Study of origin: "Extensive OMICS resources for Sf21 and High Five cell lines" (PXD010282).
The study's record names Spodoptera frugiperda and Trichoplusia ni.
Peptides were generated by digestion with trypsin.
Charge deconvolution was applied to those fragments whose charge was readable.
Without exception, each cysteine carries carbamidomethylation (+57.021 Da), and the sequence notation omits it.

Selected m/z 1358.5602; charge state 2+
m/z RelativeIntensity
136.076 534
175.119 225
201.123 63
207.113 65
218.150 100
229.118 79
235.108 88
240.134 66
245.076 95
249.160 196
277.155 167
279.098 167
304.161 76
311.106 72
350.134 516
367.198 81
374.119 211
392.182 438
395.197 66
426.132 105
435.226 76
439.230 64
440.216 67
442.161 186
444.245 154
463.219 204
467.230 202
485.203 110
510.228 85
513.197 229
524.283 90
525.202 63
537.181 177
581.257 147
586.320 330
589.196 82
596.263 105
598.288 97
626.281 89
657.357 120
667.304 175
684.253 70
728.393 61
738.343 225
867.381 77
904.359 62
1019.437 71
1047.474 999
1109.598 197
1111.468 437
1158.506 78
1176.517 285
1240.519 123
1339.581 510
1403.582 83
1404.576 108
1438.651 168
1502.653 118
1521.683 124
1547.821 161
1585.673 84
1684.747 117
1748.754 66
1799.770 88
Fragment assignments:
1047.474 y9-64
136.076 immonium Y
350.134 int YDA
1339.581 y11-64
392.182 b3
1111.468 y9
1176.517 y10-64
513.197 int YDAY
175.119 y1
738.343 y6
463.219 b4
467.230 y3
249.160 a2
442.161 int YYD
667.304 y5
1438.651 y12-64
277.155 b2
1240.519 y10
1502.653 y12
1404.576 y11 M+1
426.132 int DYM[+15.9949]
596.263 y4
598.288 a5
626.281 b5
1403.582 y11
589.196 int YDYM[+15.9949]
867.381 y7
304.161 y2
435.226 a4
1748.754 y14-64
525.202 int DYM[+15.9949]V
Putative IDs:
* IYDAYYDYM[+15.9949]VYEPM[+15.9949]EAAEYER (confidence 99%)
Error: +0.9 ppm; Measured neutral mass: 2715.106 Da; Order taken from the database: I1-Y2, Y6-M9, P13-M14